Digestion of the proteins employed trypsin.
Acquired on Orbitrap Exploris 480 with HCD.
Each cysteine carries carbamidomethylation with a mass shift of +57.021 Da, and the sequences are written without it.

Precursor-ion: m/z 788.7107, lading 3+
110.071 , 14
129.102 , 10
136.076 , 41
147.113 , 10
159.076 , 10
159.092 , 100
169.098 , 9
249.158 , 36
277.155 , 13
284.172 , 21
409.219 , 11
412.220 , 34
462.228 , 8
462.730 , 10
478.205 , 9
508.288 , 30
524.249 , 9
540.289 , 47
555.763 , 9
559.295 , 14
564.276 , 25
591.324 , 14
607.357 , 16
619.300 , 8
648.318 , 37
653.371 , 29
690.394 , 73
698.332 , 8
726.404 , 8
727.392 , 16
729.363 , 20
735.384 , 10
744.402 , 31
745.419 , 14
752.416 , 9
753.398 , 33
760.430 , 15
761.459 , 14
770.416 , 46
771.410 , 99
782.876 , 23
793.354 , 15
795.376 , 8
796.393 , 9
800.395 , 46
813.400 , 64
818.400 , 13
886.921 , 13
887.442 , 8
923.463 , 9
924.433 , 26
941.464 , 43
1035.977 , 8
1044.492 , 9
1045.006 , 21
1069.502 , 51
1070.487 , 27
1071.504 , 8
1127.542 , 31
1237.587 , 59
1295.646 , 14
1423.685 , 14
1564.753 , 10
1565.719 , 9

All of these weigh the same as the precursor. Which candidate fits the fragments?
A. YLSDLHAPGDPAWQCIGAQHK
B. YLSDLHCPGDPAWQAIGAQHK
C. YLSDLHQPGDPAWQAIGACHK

Option A, YLSDLHAPGDPAWQCIGAQHK. Count of matched b and y ions: 22 for A, 9 for B and 7 for C.

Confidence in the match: 99%
Annotation: imm. W 159.092, y7 813.400, b12 1237.587, b10 1069.502, y5 540.289, b7 800.395, y8 941.464, imm. Y 136.076, y11²⁺ 648.318, a2 249.158, y9 1127.542, y6 653.371, y8-NH3 924.433, y9²⁺ 564.276, y14²⁺ 782.876, y2 284.172, b6 729.363, y11 1295.646, imm. H 110.071, b13 1423.685, y16²⁺ 886.921, y15²⁺ 818.400, b2 277.155, y14 1564.753, y1 147.113, y8-NH3²⁺ 462.730, y1-H2O 129.102, y9-NH3²⁺ 555.763, y19²⁺ 1044.492, internal AP 169.098, b12²⁺ 619.300, y19-NH3²⁺ 1035.977